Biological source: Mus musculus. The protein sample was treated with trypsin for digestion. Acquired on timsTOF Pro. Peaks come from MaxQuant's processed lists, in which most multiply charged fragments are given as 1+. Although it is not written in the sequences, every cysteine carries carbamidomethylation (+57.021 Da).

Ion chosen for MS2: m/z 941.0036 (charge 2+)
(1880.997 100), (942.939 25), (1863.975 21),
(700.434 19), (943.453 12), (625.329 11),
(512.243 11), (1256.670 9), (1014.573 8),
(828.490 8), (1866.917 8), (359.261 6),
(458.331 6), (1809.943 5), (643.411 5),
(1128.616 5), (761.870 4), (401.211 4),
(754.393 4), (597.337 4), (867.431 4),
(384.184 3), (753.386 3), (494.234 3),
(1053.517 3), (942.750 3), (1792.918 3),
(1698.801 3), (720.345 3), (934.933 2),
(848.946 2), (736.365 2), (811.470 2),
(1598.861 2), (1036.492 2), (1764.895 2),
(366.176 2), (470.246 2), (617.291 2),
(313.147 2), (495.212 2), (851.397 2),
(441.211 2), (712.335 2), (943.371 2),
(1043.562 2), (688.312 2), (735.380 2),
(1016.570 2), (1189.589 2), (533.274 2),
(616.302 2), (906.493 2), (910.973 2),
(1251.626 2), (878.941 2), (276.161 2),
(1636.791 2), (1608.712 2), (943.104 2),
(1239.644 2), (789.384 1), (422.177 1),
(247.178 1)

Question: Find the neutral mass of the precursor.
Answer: 1879.993 Da, found by subtracting 1.00728 from the m/z and multiplying the difference by 2.

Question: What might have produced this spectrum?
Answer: {"APNTQLQNWQGGQVLVK": "99%"}

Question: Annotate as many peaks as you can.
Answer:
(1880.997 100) prec, (942.939 25) ?, (1863.975 21) ?,
(700.434 19) y7, (943.453 12) ?, (625.329 11) b6,
(512.243 11) b5, (1256.670 9) y11, (1014.573 8) y9,
(828.490 8) y8, (1866.917 8) ?, (359.261 6) y3,
(458.331 6) y4, (1809.943 5) y16, (643.411 5) y6,
(1128.616 5) y10, (761.870 4) ?, (401.211 4) ?,
(754.393 4) ?, (597.337 4) a6, (867.431 4) b8,
(384.184 3) b4, (753.386 3) b7, (494.234 3) b5-18,
(1053.517 3) b9, (942.750 3) ?, (1792.918 3) y16-17,
(1698.801 3) ?, (720.345 3) ?, (934.933 2) ?,
(848.946 2) ?, (736.365 2) b7-17, (811.470 2) y8-17,
(1598.861 2) y14, (1036.492 2) b9-17, (1764.895 2) ?,
(366.176 2) b4-18, (470.246 2) ?, (617.291 2) ?,
(313.147 2) int(PNT), (495.212 2) b5-17, (851.397 2) ?,
(441.211 2) int(PNTQ), (712.335 2) ?, (943.371 2) ?,
(1043.562 2) ?, (688.312 2) ?, (735.380 2) b7-18,
(1016.570 2) ?, (1189.589 2) ?, (533.274 2) ?,
(616.302 2) ?, (906.493 2) ?, (910.973 2) ?,
(1251.626 2) ?, (878.941 2) ?, (276.161 2) ?,
(1636.791 2) ?, (1608.712 2) ?, (943.104 2) ?,
(1239.644 2) y11-17, (789.384 1) ?, (422.177 1) ?,
(247.178 1) ?

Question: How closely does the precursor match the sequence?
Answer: Error +1.2 ppm vs. calculated m/z 941.0025.

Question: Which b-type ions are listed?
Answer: b4, b5, b6, b7, b8 and b9.

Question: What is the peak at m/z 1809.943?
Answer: Peak m/z 1809.943 -> y16: the last 16 residues (PNTQLQNWQGGQVLVK), charge 1+.